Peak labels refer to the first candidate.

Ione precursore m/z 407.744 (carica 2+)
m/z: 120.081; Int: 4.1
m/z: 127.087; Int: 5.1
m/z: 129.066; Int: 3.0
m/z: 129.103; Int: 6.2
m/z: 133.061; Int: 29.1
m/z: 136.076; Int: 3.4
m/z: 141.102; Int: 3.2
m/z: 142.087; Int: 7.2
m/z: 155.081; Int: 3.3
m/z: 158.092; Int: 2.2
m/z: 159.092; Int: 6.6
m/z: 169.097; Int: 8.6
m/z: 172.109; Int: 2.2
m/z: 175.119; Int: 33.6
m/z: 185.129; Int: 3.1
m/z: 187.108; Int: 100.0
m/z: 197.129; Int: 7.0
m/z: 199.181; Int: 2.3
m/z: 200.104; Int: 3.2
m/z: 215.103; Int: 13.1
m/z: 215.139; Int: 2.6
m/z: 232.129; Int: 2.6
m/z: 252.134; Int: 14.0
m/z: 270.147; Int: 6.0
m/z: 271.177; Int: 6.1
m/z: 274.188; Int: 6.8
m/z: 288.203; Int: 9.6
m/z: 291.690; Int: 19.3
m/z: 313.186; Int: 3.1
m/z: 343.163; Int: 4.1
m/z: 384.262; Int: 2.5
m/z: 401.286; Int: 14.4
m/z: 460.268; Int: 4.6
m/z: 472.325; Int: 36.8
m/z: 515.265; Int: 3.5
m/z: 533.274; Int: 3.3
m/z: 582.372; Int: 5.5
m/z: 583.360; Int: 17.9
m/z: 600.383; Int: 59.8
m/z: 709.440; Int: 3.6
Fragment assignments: 175.119 (y1 +R), 288.203 (y2 +I), 401.286 (y3 +L), 472.325 (y4 +A), 600.383 (y5 +Q), 215.103 (b2 +DV), 343.163 (b3 +Q), 158.092 (y1-NH3), 271.177 (y2-NH3), 384.262 (y3-NH3), 583.360 (y5-NH3), 187.108 (a2), 172.109 (int(QA-CO)), 185.129 (int(AL)), 200.104 (int(QA)), 313.186 (int(QAL))
Candidate: DVQALIR [98%]
Modified residues: none; Elemental formula: C35H63N11O11; Explained intensity: 66%; Bonds covered: 5 of 6; Precursor neutral mass: 813.473 Da

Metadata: Peptides were produced with trypsin as the protease. Spectra were recorded on Q Exactive using HCD fragmentation.